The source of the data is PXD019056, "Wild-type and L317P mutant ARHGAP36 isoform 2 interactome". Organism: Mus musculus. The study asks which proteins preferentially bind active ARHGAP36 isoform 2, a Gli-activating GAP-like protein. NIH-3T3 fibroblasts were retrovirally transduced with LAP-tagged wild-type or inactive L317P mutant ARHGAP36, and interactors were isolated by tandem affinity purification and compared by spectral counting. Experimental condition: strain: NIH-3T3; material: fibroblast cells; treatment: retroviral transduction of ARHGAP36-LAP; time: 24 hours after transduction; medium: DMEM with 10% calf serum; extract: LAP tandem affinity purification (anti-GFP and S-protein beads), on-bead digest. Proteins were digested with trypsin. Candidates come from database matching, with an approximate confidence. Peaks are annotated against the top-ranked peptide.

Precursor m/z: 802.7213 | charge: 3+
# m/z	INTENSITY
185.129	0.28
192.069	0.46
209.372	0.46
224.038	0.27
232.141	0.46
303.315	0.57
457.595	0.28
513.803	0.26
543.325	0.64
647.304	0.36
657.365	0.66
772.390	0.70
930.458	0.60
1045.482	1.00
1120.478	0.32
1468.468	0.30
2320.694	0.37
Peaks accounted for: 232.141 is y2 +GR | 543.325 is y5 +PLT | 657.365 is y6 +N | 772.390 is y7 +D | 930.458 is y9 +SA | 1045.482 is y10 +D | 185.129 is b2 +LA | 647.304 is b6
Best candidate: LAFADEVMEEILDSADNPLTGR (90%)
Molecular formula: C103H164N26O38S; Calculated monoisotopic mass: 2405.1421 Da; Precursor error: +0.0 ppm; Bonds covered: 8 of 21; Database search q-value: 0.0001; Source protein: DNA-directed RNA polymerase, mitochondrial (Polrmt, Q8BKF1); Location: 832-853; Organism: Mus musculus; Measured neutral mass: 2405.142 Da